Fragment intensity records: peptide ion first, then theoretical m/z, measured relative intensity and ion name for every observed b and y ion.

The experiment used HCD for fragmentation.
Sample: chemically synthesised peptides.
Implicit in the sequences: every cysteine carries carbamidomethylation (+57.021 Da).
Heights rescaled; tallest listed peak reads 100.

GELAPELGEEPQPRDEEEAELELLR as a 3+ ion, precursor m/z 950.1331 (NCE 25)
pk 175.119 2 <y1>
pk 187.071 11 <b2>
pk 300.155 53 <b3>
pk 371.193 24 <b4>
pk 401.287 1 <y3>
pk 468.245 1 <b5>
pk 597.288 2 <b6>
pk 643.414 1 <y5>
pk 710.372 7 <b7>
pk 751.378 1 <y12(2+)>
pk 767.393 2 <b8>
pk 799.905 5 <y13(2+)>
pk 912.460 16 <y15(2+)>
pk 976.982 5 <y16(2+)>
pk 1025.479 1 <b10>
pk 1041.503 5 <y17(2+)>
pk 1070.014 32 <y18(2+)>
pk 1126.556 16 <y19(2+)>
pk 1191.077 7 <y20(2+)>
pk 1230.621 3 <y10>
pk 1239.603 100 <y21(2+)>
pk 1275.122 7 <y22(2+)>

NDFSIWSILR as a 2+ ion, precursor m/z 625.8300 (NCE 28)
pk 175.119 7 <y1>
pk 230.077 48 <b2>
pk 288.203 9 <y2>
pk 377.146 40 <b3>
pk 394.245 2 <y6(2+)>
pk 401.287 7 <y3>
pk 464.178 14 <b4>
pk 488.319 35 <y4>
pk 511.295 3 <y8(2+)>
pk 577.262 2 <b5>
pk 674.398 100 <y5>
pk 763.341 2 <b6>
pk 787.482 35 <y6>
pk 850.373 1 <b7>
pk 874.515 76 <y7>
pk 1021.583 41 <y8>
pk 1136.610 3 <y9>

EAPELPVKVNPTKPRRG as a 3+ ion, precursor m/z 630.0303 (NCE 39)
pk 201.087 5 <b2>
pk 243.151 6 <y4(2+)>
pk 406.248 7 <y7(2+)>
pk 463.270 6 <y8(2+)>
pk 512.804 7 <y9(2+)>
pk 576.852 22 <y10(2+)>
pk 626.386 15 <y11(2+)>
pk 674.912 100 <y12(2+)>
pk 731.454 19 <y13(2+)>
pk 795.976 9 <y14(2+)>
pk 811.490 10 <y7>
pk 844.502 13 <y15(2+)>
pk 925.533 9 <y8>
pk 1024.601 7 <y9>

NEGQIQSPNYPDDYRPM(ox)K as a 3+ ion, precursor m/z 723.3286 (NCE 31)
pk 147.113 2 <y1>
pk 244.093 63 <b2>
pk 294.148 1 <y2>
pk 301.114 16 <b3>
pk 355.686 4 <y5(2+)>
pk 391.201 9 <y3>
pk 413.200 3 <y6(2+)>
pk 429.173 30 <b4>
pk 470.713 1 <y7(2+)>
pk 519.240 39 <y8(2+)>
pk 542.257 13 <b5>
pk 547.302 6 <y4>
pk 600.771 11 <y9(2+)>
pk 657.793 3 <y10(2+)>
pk 670.315 6 <b6>
pk 706.319 50 <y11(2+)>
pk 710.365 33 <y5>
pk 749.835 30 <y12(2+)>
pk 757.348 6 <b7>
pk 813.865 9 <y13(2+)>
pk 825.392 16 <y6>
pk 870.406 12 <y14(2+)>
pk 940.419 14 <y7>
pk 962.947 14 <y16(2+)>
pk 968.443 6 <b9>
pk 1037.472 100 <y8>
pk 1131.506 1 <b10>
pk 1200.535 12 <y9>
pk 1314.578 7 <y10>
pk 1411.631 21 <y11>
pk 1498.663 10 <y12>

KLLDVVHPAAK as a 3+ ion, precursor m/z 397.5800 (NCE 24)
pk 147.113 10 <y1>
pk 193.624 14 <y4(2+)>
pk 218.150 9 <y2>
pk 242.186 5 <b2>
pk 262.153 19 <y5(2+)>
pk 289.187 7 <y3>
pk 311.687 4 <y6(2+)>
pk 355.270 2 <b3>
pk 361.221 19 <y7(2+)>
pk 386.240 100 <y4>
pk 403.250 28 <b7(2+)>
pk 418.735 18 <y8(2+)>
pk 451.777 1 <b8(2+)>
pk 470.297 12 <b4>
pk 475.277 59 <y9(2+)>
pk 487.295 14 <b9(2+)>
pk 522.814 20 <b10(2+)>
pk 523.299 42 <y5>
pk 531.819 51 <y10(2+)>
pk 569.366 15 <b5>
pk 622.367 18 <y6>
pk 668.434 26 <b6>
pk 721.436 10 <y7>
pk 805.493 8 <b7>
pk 836.462 27 <y8>
pk 949.547 2 <y9>

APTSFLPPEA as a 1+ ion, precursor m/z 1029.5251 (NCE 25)
pk 316.150 2 <y3>
pk 413.203 100 <y4>
pk 504.245 5 <b5>
pk 526.287 6 <y5>
pk 617.329 25 <b6>
pk 714.382 5 <b7>
pk 940.477 3 <b9>

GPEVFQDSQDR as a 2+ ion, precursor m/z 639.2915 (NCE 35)
pk 155.081 59 <b2>
pk 175.119 39 <y1>
pk 284.124 100 <b3>
pk 290.146 4 <y2>
pk 383.193 13 <b4>
pk 418.204 2 <y3>
pk 505.237 36 <y4>
pk 530.261 4 <b5>
pk 610.781 3 <y10(2+)>
pk 620.263 28 <y5>
pk 748.322 35 <y6>
pk 895.390 98 <y7>
pk 994.459 33 <y8>
pk 1123.501 15 <y9>

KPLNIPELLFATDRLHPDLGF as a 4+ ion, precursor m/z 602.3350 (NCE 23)
pk 166.086 26 <y1>
pk 223.108 6 <y2>
pk 226.155 2 <b2>
pk 332.213 6 <b6(2+)>
pk 396.734 8 <b7(2+)>
pk 453.276 37 <b8(2+)>
pk 453.282 37 <b4>
pk 463.570 3 <y12(3+)>
pk 501.265 12 <y13(3+)>
pk 509.818 13 <b9(2+)>
pk 538.959 21 <y14(3+)>
pk 548.271 20 <y5>
pk 566.366 59 <b5>
pk 585.799 5 <y10(2+)>
pk 614.325 81 <y16(3+)>
pk 621.317 21 <y11(2+)>
pk 685.330 3 <y6>
pk 691.049 3 <b18(3+)>
pk 694.852 100 <y12(2+)>
pk 728.744 9 <b19(3+)>
pk 747.751 57 <b20(3+)>
pk 751.394 65 <y13(2+)>
pk 792.461 31 <b7>
pk 807.936 48 <y14(2+)>
pk 872.457 18 <y15(2+)>
pk 905.545 24 <b8>
pk 920.983 28 <y16(2+)>
pk 954.516 3 <y8>
pk 1018.630 5 <b9>

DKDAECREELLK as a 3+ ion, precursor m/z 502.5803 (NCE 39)
pk 147.113 100 <y1>
pk 244.129 14 <b2>
pk 260.197 29 <y2>
pk 359.156 12 <b3>
pk 373.281 8 <y3>
pk 430.193 4 <b4>
pk 474.253 13 <y7(2+)>
pk 502.324 3 <y4>
pk 502.709 4 <b8(2+)>
pk 538.774 5 <y8(2+)>
pk 559.236 4 <b5>
pk 567.230 21 <b9(2+)>
pk 574.292 22 <y9(2+)>
pk 623.772 6 <b10(2+)>
pk 631.366 2 <y5>
pk 631.806 38 <y10(2+)>
pk 695.853 1 <y11(2+)>
pk 787.467 1 <y6>
pk 947.498 3 <y7>
pk 1004.410 14 <b8>
pk 1076.541 2 <y8>
pk 1133.453 6 <b9>
pk 1246.537 2 <b10>

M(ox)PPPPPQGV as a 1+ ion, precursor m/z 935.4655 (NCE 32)
pk 118.086 1 <y1>
pk 245.095 3 <b2>
pk 303.166 1 <y3>
pk 342.148 9 <b3>
pk 400.219 14 <y4>
pk 439.201 5 <b4>
pk 497.272 75 <y5>
pk 536.254 1 <b5>
pk 594.325 55 <y6>
pk 691.377 100 <y7>
pk 761.365 1 <b7>
pk 788.430 6 <y8>

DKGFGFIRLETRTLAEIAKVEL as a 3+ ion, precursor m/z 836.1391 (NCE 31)
pk 132.102 17 <y1>
pk 244.129 9 <b2>
pk 360.213 7 <y3>
pk 488.308 8 <y4>
pk 672.398 16 <y12(2+)>
pk 710.888 12 <b12(2+)>
pk 761.412 10 <b13(2+)>
pk 765.393 7 <b7>
pk 817.954 8 <b14(2+)>
pk 917.994 23 <b16(2+)>
pk 974.536 41 <b17(2+)>
pk 1010.055 100 <b18(2+)>
pk 1074.102 87 <b19(2+)>
pk 1123.636 31 <b20(2+)>
pk 1132.144 14 <y20(2+)>
pk 1163.621 10 <b10>

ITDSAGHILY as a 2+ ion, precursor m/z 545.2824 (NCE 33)
pk 182.081 54 <y1>
pk 215.139 100 <b2>
pk 295.165 21 <y2>
pk 330.166 8 <b3>
pk 337.187 1 <y6(2+)>
pk 341.661 24 <b7(2+)>
pk 380.703 1 <y7(2+)>
pk 398.203 11 <b8(2+)>
pk 408.249 2 <y3>
pk 417.198 3 <b4>
pk 454.745 1 <b9(2+)>
pk 488.235 1 <b5>
pk 488.740 1 <y9(2+)>
pk 545.308 18 <y4>
pk 602.330 14 <y5>
pk 673.367 9 <y6>
pk 682.315 99 <b7>
pk 760.399 21 <y7>
pk 795.400 55 <b8>
pk 875.426 44 <y8>
pk 908.484 8 <b9>
pk 976.473 47 <y9>